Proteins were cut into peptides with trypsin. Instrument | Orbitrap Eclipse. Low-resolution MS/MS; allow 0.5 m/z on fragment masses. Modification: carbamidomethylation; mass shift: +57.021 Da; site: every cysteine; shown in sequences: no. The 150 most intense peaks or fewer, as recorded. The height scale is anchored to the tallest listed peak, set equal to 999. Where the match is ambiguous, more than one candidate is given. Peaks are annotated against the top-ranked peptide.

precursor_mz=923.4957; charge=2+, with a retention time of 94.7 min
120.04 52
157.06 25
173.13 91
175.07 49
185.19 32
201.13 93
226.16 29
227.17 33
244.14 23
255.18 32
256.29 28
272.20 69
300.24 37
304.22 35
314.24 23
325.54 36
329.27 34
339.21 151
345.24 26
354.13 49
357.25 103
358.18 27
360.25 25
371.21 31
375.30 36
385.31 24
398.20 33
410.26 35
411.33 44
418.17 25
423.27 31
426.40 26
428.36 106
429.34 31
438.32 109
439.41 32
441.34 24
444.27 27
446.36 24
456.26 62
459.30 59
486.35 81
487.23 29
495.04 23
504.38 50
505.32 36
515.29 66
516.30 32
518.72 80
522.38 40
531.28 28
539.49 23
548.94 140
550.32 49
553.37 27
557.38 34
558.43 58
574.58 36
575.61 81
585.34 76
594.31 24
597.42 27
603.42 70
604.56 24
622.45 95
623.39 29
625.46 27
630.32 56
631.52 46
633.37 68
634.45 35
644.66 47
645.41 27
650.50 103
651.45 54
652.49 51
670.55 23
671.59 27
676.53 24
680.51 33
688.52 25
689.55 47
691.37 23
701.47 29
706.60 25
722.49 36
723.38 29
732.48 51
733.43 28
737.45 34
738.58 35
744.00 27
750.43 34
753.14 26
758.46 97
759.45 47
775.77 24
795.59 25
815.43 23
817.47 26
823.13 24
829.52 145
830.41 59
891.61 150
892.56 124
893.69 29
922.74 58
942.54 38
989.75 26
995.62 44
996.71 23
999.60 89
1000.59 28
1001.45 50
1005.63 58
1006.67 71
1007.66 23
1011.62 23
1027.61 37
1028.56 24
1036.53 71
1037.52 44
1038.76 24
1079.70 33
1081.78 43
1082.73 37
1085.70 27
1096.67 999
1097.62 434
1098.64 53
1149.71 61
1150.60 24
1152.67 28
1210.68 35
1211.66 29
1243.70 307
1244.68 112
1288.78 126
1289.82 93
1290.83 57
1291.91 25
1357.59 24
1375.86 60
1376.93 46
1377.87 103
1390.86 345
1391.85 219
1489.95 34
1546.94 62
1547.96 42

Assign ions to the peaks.
428.36: y4, 515.29: y5, 701.47: y7, 758.46: y8, 942.54: y10, 999.60: y11, 1096.67: y12, 548.94: y12^2+, 1243.70: y13, 622.45: y13^2+, 1390.86: y14, 1489.95: y15, 1546.94: y16, 201.13: b2, 300.24: b3, 357.25: b4, 456.26: b5, 603.42: b6, 750.43: b7, 314.24: y3-17, 411.33: y4-17, 339.21: b4-18, 438.32: b5-18, 585.34: b6-18, 732.48: b7-18, 173.13: a2, 272.20: a3, 329.27: a4, 722.49: a7, 829.52: y9 or b8-18, 358.18: b4 isotope, 429.34: y4 isotope, 439.41: b5-18 isotope, 604.56: b6 isotope, 733.43: b7-18 isotope, 759.45: y8 isotope, 1000.59: y11 isotope, 1097.62: y12 isotope, 1244.68: y13 isotope, 1391.85: y14 isotope, 1547.96: y16 isotope

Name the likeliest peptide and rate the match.
1. SLVGVFFPGIAGGESPGVR (99%)

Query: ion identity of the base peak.
The peak at m/z 1096.67 is the ion y12, which here means the last 12 residues (PGIAGGESPGVR), charge 1+.

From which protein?
Transmembrane protein (TGME49_258860, A0A125YTH2), residues 519 to 537.